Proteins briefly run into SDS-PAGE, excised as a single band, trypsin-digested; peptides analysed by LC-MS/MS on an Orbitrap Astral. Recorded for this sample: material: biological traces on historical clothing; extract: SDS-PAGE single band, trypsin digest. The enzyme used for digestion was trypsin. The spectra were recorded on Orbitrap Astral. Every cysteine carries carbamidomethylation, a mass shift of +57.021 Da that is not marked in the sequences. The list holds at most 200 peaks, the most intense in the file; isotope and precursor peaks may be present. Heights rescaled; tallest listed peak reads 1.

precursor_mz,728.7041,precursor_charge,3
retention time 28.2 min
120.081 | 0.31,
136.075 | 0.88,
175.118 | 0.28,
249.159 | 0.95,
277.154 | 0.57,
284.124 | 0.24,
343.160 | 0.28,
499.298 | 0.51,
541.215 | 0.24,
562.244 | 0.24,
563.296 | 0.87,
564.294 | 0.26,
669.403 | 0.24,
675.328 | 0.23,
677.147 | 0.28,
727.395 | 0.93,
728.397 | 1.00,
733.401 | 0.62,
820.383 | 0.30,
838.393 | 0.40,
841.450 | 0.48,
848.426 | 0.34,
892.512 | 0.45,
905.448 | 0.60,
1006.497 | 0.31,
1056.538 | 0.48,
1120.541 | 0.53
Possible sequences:
1. IYSSTTNALINTGDGIGM[+15.9949]ALR: 90%
Modified residues: oxidation on M18
Elemental formula: C92H154N26O33S
Error: +0.6 ppm
Backbone bonds with an ion: 9 of 20
Observed mass: 2183.090 Da
Fragment annotation: 136.075 is immonium Y; 175.118 is y1; 249.159 is a2; 277.154 is b2; 343.160 is int(GDGI); 499.298 is y5-CH4SO; 563.296 is y5; 564.294 is y5 M+1; 669.403 is y7-CH4SO; 733.401 is y7; 820.383 is b8-H2O; 838.393 is b8; 841.450 is y9-CH4SO; 848.426 is y8; 905.448 is y9; 1006.497 is y10; 1056.538 is y11-CH4SO; 1120.541 is y11